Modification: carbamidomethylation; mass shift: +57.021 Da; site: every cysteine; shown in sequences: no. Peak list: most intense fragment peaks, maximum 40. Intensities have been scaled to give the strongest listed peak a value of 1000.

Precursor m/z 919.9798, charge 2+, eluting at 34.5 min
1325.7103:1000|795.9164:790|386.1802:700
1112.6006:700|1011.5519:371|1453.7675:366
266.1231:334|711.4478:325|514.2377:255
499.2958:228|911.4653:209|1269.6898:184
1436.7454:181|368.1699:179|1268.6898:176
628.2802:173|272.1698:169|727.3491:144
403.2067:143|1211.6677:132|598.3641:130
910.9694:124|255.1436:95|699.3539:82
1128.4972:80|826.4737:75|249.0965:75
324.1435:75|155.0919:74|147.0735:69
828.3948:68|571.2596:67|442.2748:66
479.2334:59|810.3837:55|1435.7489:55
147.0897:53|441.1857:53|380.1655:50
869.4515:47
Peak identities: 272.1698 [y2 +PR] | 442.2748 [y4 +GL] | 499.2958 [y5 +G] | 598.3641 [y6 +V] | 711.4478 [y7 +I] | 826.4737 [y8 +D] | 1011.5519 [y11 +GGA] | 1112.6006 [y12 +T] | 1211.6677 [y13 +V] | 1268.6898 [y14 +G] | 1325.7103 [y15 +G] | 1453.7675 [y16 +Q] | 795.9164 [y17(2+) +H] | 869.4515 [y18(2+) +F] | 386.1802 [b3 +TFH] | 514.2377 [b4 +Q] | 571.2596 [b5 +G] | 628.2802 [b6 +G] | 727.3491 [b7 +V] | 828.3948 [b8 +T] | 1128.4972 [b12] | 255.1436 [y2-NH3] | 1435.7489 [y16-H2O] | 1436.7454 [y16-NH3] | 368.1699 [b3-H2O] | 810.3837 [b8-H2O] | 699.3539 [a7] | 910.9694 [precursor-H2O(2+)] | 911.4653 [precursor-NH3(2+)] | 266.1231 [int HQ] | 380.1655 [int HQGG] | 1269.6898 [y14+i]
Plausible peptides:
1) TFHQGGVTGGADIVGGLPR [99%]
PTMs: none; Precursor mass error: +0.8 ppm; Explained intensity: 93%; Bond coverage: 14 of 18; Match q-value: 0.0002; Source protein: DNA-directed RNA polymerase subunit beta' (rpoC, A0QS66); Residues: 1013-1031; Species: Mycolicibacterium smegmatis; Stretches of unproven order: G9-A11, G16-L17, P18-R19

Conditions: The sample comes from Mycolicibacterium smegmatis. Peptides were produced with trypsin as the protease. The mass spectrometer used was Orbitrap Fusion Lumos, with HCD as the fragmentation method.